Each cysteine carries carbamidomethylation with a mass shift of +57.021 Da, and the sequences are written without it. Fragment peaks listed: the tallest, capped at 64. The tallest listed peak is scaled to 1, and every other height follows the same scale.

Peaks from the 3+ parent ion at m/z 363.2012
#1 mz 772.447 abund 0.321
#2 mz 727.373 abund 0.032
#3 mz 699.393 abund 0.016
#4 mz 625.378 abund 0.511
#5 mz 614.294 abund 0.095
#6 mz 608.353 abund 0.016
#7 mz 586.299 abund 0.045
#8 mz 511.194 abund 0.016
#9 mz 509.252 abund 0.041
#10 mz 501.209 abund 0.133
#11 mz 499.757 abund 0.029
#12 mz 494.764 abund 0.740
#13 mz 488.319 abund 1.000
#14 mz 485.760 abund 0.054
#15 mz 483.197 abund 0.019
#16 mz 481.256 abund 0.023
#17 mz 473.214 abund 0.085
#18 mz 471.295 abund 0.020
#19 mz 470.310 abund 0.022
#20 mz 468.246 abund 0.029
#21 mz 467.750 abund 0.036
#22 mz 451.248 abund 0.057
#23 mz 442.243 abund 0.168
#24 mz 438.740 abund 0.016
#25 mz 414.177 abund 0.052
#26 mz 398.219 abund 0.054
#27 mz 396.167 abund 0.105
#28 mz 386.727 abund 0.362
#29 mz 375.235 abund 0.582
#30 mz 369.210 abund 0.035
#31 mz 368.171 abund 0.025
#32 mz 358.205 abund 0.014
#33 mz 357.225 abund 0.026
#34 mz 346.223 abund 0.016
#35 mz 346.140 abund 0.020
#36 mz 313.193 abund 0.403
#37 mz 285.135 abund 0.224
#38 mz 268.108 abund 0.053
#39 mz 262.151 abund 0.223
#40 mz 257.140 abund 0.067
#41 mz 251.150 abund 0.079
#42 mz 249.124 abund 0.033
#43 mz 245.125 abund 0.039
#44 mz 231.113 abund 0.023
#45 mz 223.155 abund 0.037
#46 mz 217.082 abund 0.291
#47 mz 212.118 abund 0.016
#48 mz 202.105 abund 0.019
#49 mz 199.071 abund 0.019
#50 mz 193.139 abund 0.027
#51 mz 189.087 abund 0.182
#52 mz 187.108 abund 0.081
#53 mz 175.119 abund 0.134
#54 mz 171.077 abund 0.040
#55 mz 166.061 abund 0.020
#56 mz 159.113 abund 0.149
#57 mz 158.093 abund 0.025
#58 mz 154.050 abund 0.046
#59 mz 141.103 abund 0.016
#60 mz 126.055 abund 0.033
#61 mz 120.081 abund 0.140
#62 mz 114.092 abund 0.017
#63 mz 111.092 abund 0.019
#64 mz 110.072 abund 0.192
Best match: VSQ[Deamidated]FHLLSR [high, 99%]
Chemical formula: C49H78N14O14
Theoretical neutral mass: 1086.5822 Da
Intensity explained: 86%
Protein: tRNA wybutosine-synthesizing protein 4 (LCMT2, O60294)
Order not fixed by the main ion series: none
Peaks accounted for:
175.119	y1
262.151	y2
375.235	y3
488.319	y4
625.378	y5
313.193	y5²⁺
772.447	y6
386.727	y6²⁺
451.248	y7²⁺
494.764	y8²⁺
187.108	b2
158.093	y1-NH3
245.125	y2-NH3
357.225	y3-H2O
358.205	y3-NH3
470.310	y4-H2O
471.295	y4-NH3
608.353	y5-NH3
442.243	y7-H2O²⁺
485.760	y8-H2O²⁺
159.113	a2
189.087	int(SQ[Deamidated]-CO)
199.071	int(SQ[Deamidated]-H2O)
217.082	int(SQ[Deamidated])
223.155	int(HL-CO)
251.150	int(HL)
257.140	int(FH-CO)
285.135	int(FH)
398.219	int(FHL)
414.177	int(Q[Deamidated]FH)
501.209	int(SQ[Deamidated]FH)
110.072	immonium H
120.081	immonium F

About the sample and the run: The analysed material came from Homo sapiens. Protein digestion was performed with trypsin. Peptide fragmentation: HCD.